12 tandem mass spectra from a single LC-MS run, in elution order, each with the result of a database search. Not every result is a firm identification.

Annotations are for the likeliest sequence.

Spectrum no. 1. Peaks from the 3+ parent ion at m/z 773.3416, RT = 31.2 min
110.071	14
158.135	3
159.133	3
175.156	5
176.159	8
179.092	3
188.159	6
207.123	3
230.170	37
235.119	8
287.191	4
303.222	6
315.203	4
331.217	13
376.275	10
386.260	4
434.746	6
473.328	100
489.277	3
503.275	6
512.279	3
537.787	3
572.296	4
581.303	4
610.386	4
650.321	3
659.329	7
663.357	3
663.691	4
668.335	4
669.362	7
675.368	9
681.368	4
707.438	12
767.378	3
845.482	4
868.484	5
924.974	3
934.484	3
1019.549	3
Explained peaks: y1 = 376.28 | y2 = 473.33 | y3 = 610.39 | y4 = 707.44 | b1 = 331.22 | b6-H3PO4 = 868.48 | b6-H3PO4^2 = 434.75 | b7-H3PO4^2 = 503.28 | a1 = 303.22 | int(PH-CO) = 207.12 | int(PH) = 235.12 | H immonium = 110.07 | whole tag = 230.17
Call: (tmt)-TPSRQS(ph)HSSS(ph)S(ph)PHPK(tmt) (confidence 0.15) or (tmt)-TPSRQS(ph)HS(ph)SSS(ph)PHPK(tmt) (confidence 0.10) or (tmt)-TPS(ph)RQSHSSS(ph)S(ph)PHPK(tmt) (confidence 0.10) or (tmt)-TPSRQS(ph)HSS(ph)SS(ph)PHPK(tmt) (confidence 0.10)
Same sequence; the site is what is uncertain.

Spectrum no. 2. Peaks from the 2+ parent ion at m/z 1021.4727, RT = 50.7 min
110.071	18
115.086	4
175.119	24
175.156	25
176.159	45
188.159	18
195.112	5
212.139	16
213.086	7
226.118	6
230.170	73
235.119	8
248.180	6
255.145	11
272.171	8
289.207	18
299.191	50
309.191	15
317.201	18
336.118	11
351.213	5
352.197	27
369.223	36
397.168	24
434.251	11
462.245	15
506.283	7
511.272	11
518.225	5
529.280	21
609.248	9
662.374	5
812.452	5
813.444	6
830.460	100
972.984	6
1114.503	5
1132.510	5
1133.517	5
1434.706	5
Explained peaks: y1 = 175.12 | y2 = 272.17 | y3 = 369.22 | y4 = 506.28 | y6 = 662.37 | y8 = 830.46 | b1 = 397.17 | b3 = 609.25 | y2-NH3 = 255.15 | y3-H2O = 351.21 | y3-NH3 = 352.20 | b3-H3PO4 = 511.27 | b9-H3PO4 = 1114.50 | int(PP) = 195.11 | int(PD) = 213.09 | int(PAG) = 226.12 | int(HP) = 235.12 | int(PAGVH) = 462.25 | H immonium = 110.07 | whole tag = 230.17
Call: (tmt)-S(ph)PDVTAGC(cam)DPAGVHPPR (confidence 0.95)

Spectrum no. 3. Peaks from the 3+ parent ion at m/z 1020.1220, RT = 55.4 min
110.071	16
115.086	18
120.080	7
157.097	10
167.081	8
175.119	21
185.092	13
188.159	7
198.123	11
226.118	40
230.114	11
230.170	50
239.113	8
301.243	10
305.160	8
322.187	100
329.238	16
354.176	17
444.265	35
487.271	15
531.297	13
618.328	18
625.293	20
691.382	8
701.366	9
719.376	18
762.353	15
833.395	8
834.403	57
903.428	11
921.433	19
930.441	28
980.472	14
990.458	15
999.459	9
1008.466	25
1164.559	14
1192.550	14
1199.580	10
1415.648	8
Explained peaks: y1 = 175.12 | y2 = 322.19 | y5 = 625.29 | y6 = 762.35 | y7 = 833.40 | y8 = 930.44 | b1 = 329.24 | b2 = 444.27 | b3 = 531.30 | b4 = 618.33 | b5 = 719.38 | b6 = 834.40 | b7 = 921.43 | b8 = 1008.47 | b10 = 1192.55 | y2-NH3 = 305.16 | y9-H2O = 999.46 | y11-H3PO4 = 1199.58 | y13-H3PO4 = 1415.65 | b5-H2O = 701.37 | b7-H2O = 903.43 | b8-H2O = 990.46 | a1 = 301.24 | a5 = 691.38 | a8 = 980.47 | a10 = 1164.56 | int(SP-CO) = 157.10 | int(SP-H2O) = 167.08 | int(SP) = 185.09 | int(PQ-CO) = 198.12 | int(PQ) = 226.12 | int(HT) = 239.11 | int(PQQ) = 354.18 | H immonium = 110.07 | F immonium = 120.08 | whole tag = 230.17
Call: (tmt)-VDSSTN(deam)SSPSPQQSES(ph)LSPAHTSDFR (confidence 0.90)

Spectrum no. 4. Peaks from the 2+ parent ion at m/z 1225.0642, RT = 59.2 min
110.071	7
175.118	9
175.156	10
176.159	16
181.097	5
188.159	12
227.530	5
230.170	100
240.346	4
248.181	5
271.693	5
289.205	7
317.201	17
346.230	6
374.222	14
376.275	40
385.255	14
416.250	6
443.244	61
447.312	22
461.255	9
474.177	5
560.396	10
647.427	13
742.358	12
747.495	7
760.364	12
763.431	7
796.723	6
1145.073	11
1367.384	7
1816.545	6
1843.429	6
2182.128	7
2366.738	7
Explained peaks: y1 = 376.28 | y2 = 447.31 | y3 = 560.40 | y4 = 647.43 | b1 = 317.20 | b2 = 374.22 | b3 = 461.26 | b6 = 760.36 | b3-H2O = 443.24 | b6-H2O = 742.36 | a1 = 289.21 | a2 = 346.23 | whole tag = 230.17
Call: (tmt)-SGSPSDNS(ph)GAEEM(ox)EVSLAK(tmt) (confidence 0.75) or (tmt)-SGS(ph)PSDNSGAEEM(ox)EVSLAK(tmt) (confidence 0.10) or (tmt)-SGSPS(ph)DNSGAEEM(ox)EVSLAK(tmt) (confidence 0.05)
Same sequence; the site is what is uncertain.

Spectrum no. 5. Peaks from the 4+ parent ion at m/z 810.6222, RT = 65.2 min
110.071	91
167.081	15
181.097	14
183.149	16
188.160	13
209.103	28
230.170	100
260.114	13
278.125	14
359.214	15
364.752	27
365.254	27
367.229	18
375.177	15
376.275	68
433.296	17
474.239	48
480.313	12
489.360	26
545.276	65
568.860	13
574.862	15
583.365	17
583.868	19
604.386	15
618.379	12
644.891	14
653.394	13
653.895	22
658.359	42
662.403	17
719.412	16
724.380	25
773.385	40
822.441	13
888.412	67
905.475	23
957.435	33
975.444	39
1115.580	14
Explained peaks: y1 = 376.28 | y4^2 = 364.75 | b1 = 359.21 | b2 = 474.24 | b3 = 545.28 | b4 = 658.36 | b5 = 773.39 | b6 = 888.41 | b7 = 975.44 | y9-H3PO4^2 = 583.37 | y11-H3PO4^2 = 662.40 | b7-H2O = 957.44 | int(HA) = 209.10 | H immonium = 110.07 | whole tag = 230.17 | y9-H3PO4^2 iso1 = 583.87
Call: (tmt)-EDALDDSVS(ph)SSS(ph)VHASPLASS(ph)PVRK(tmt) (confidence 0.05) or (tmt)-EDALDDSVS(ph)SSSVHAS(ph)PLASS(ph)PVRK(tmt) (confidence 0.05) or (tmt)-EDALDDSVSSSS(ph)VHAS(ph)PLASS(ph)PVRK(tmt) (confidence 0.05) or (tmt)-EDALDDSVSS(ph)SSVHAS(ph)PLASS(ph)PVRK(tmt) (confidence 0.05)
Same sequence; the site is what is uncertain.

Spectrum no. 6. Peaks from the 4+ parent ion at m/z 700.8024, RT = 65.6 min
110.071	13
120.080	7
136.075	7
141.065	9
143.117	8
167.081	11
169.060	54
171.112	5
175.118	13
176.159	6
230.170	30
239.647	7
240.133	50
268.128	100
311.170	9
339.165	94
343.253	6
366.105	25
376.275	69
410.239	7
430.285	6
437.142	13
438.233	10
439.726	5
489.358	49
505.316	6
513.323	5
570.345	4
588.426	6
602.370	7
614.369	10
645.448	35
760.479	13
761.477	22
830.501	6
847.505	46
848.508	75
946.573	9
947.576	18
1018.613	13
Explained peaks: y1 = 175.12 | y3^2 = 239.65 | y7^2 = 439.73 | b1 = 343.25 | b2 = 430.29 | b3-H2O = 513.32 | b4-H3PO4 = 614.37 | H immonium = 110.07 | F immonium = 120.08 | whole tag = 230.17
Call: (tmt)-LSTT(ph)PS(ph)PTSS(ph)LHEDGVEDFRR (confidence 0.15) or (tmt)-LSTT(ph)PS(ph)PTS(ph)SLHEDGVEDFRR (confidence 0.10) or (tmt)-LSTT(ph)PS(ph)PT(ph)SSLHEDGVEDFRR (confidence 0.10) or (tmt)-LST(ph)TPS(ph)PTSS(ph)LHEDGVEDFRR (confidence 0.05)
Same sequence; the site is what is uncertain.

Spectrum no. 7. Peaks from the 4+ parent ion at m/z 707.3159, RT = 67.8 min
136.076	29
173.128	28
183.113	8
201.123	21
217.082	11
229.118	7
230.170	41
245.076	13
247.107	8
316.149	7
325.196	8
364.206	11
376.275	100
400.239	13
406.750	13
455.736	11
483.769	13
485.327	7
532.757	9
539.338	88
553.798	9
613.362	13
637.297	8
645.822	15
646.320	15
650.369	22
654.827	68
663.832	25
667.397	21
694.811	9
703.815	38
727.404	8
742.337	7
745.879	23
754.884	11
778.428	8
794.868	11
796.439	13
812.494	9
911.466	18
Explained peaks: y1 = 376.28 | y2 = 539.34 | y3 = 667.40 | y4 = 796.44 | y5 = 911.47 | y3-NH3 = 650.37 | y4-H2O = 778.43 | b4-H3PO4 = 613.36 | b5-H3PO4 = 727.40 | b5-H3PO4^2 = 364.21 | b8-H3PO4^2 = 532.76 | int(IS-CO) = 173.13 | int(IS-H2O) = 183.11 | int(IS) = 201.12 | int(DE-CO) = 217.08 | int(DI) = 229.12 | int(DE) = 245.08 | int(DIS) = 316.15 | Y immonium = 136.08 | whole tag = 230.17
Call: (tmt)-RTGS(ph)NIS(ph)GASS(ph)DISLDEQYK(tmt) (confidence 0.20) or (tmt)-RTGS(ph)NIS(ph)GASSDIS(ph)LDEQYK(tmt) (confidence 0.20) or (tmt)-RTGS(ph)NIS(ph)GAS(ph)SDISLDEQYK(tmt) (confidence 0.15) or (tmt)-RT(ph)GSNIS(ph)GASS(ph)DISLDEQYK(tmt) (confidence 0.10)
Same sequence; the site is what is uncertain.

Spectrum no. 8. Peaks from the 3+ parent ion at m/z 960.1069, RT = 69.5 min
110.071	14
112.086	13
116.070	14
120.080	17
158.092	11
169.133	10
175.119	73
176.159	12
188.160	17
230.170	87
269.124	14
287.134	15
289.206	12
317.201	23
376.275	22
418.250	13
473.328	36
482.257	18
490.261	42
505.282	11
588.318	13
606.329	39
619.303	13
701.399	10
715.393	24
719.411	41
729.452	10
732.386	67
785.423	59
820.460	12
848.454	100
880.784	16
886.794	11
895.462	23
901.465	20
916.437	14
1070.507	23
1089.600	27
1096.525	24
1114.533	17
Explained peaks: y1 = 376.28 | y2 = 473.33 | y7 = 1070.51 | b2 = 482.26 | a1 = 317.20 | H immonium = 110.07 | F immonium = 120.08 | whole tag = 230.17
Call: (tmt)-DHFGLEGDEESTM(ox)LEDSVS(ph)PK(tmt) with an M+2 precursor (confidence 0.40) or (tmt)-DHFGLEGDEESTM(ox)LEDS(ph)VSPK(tmt) with an M+2 precursor (confidence 0.05)
Same sequence; the site is what is uncertain.

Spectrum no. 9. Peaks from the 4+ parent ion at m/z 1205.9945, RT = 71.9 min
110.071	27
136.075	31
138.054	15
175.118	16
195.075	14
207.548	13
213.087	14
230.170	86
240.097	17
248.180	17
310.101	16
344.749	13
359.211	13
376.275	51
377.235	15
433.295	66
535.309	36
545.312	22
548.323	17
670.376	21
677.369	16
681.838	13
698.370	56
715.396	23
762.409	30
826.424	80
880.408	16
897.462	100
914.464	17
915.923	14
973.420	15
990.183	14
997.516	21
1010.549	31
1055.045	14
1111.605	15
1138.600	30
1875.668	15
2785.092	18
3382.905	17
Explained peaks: -
Call: no peptide assigned

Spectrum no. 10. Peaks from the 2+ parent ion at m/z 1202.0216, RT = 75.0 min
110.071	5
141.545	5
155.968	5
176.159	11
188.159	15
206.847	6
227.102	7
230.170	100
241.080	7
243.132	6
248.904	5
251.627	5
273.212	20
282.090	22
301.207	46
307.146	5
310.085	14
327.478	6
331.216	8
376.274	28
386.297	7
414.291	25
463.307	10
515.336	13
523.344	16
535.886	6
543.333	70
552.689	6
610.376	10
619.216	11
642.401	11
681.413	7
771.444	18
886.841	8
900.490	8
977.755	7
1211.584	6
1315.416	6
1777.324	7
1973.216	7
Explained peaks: y1 = 376.27 | y2 = 523.34 | y3 = 610.38 | y4 = 681.41 | b1 = 301.21 | b2 = 414.29 | b3 = 543.33 | b4 = 642.40 | b5 = 771.44 | b6 = 900.49 | a1 = 273.21 | a2 = 386.30 | a3 = 515.34 | int(LE) = 243.13 | whole tag = 230.17
Call: (tmt)-ALEVEES(ph)NS(ph)EDEASFK(tmt) with an M+1 precursor (confidence 0.85) or (tmt)-ALEVEES(ph)N(deam)S(ph)EDEASFK(tmt) (confidence 0.15)
Either deamidation, or the instrument picked a heavier isotope.

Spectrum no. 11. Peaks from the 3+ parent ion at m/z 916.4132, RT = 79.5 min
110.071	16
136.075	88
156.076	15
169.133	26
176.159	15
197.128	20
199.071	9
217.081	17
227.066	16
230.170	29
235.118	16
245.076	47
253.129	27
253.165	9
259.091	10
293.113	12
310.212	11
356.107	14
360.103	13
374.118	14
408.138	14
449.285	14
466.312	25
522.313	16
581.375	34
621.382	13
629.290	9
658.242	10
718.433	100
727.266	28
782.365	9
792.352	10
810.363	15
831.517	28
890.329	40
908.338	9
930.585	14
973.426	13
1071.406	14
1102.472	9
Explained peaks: y1 = 156.08 | y2 = 253.13 | y4 = 522.31 | y5 = 621.38 | y6 = 718.43 | y7 = 831.52 | y8 = 930.59 | b3 = 658.24 | b5 = 908.34 | b6 = 1071.41 | y2-H2O = 235.12 | b4-H2O = 727.27 | b5-H3PO4 = 810.36 | b5-H2O = 890.33 | b6-H3PO4 = 973.43 | b7-H3PO4 = 1102.47 | int(PV-CO) = 169.13 | int(PV) = 197.13 | int(ED-CO) = 217.08 | int(ED-H2O) = 227.07 | int(ED) = 245.08 | int(EE) = 259.09 | int(YE) = 293.11 | int(VLP) = 310.21 | int(EDE-H2O) = 356.11 | int(DED) = 360.10 | int(EDE) = 374.12 | int(YED) = 408.14 | int(PVLR) = 466.31 | H immonium = 110.07 | Y immonium = 136.08 | whole tag = 230.17
Call: (tmt)-S(ph)TC(cam)SYYEDEDEEVLPVLRPH (confidence 0.65) or (tmt)-ST(ph)C(cam)SYYEDEDEEVLPVLRPH (confidence 0.30)
Same sequence; the site is what is uncertain.

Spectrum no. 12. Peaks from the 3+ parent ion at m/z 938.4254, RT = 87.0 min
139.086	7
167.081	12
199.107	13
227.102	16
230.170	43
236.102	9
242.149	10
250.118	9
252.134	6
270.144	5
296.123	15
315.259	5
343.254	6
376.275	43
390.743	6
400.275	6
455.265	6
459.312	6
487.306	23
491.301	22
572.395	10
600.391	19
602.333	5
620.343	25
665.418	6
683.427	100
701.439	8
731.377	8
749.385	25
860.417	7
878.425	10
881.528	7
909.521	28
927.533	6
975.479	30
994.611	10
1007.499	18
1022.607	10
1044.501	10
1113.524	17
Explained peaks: y1 = 376.28 | y2 = 491.30 | y3 = 620.34 | y4 = 749.39 | y5 = 878.43 | y6 = 975.48 | b1 = 343.25 | b2 = 400.28 | b3 = 487.31 | b4 = 600.39 | b7 = 1007.50 | y3-H2O = 602.33 | y4-H2O = 731.38 | y5-H2O = 860.42 | y7-H3PO4 = 1044.50 | b5-H3PO4 = 683.43 | b7-H3PO4 = 909.52 | b8-H3PO4 = 1022.61 | a1 = 315.26 | a3 = 459.31 | a4 = 572.40 | int(PE-CO) = 199.11 | int(PE) = 227.10 | whole tag = 230.17
Call: (tmt)-LGSLT(ph)PEIVST(ph)PSS(ph)PEEEDK(tmt) (confidence 0.50) or (tmt)-LGSLT(ph)PEIVS(ph)TPSS(ph)PEEEDK(tmt) (confidence 0.25) or (tmt)-LGSLT(ph)PEIVSTPS(ph)S(ph)PEEEDK(tmt) (confidence 0.15)
Same sequence; the site is what is uncertain.

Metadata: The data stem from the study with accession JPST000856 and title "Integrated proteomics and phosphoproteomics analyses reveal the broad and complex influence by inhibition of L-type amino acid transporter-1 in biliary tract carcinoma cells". Sample from Homo sapiens. Sample conditions: strain: KKU-100; material: biliary tract cancer cells; extract: IMAC phosphopeptide enrichment. Cleavage enzyme: trypsin. Acquired on Q Exactive.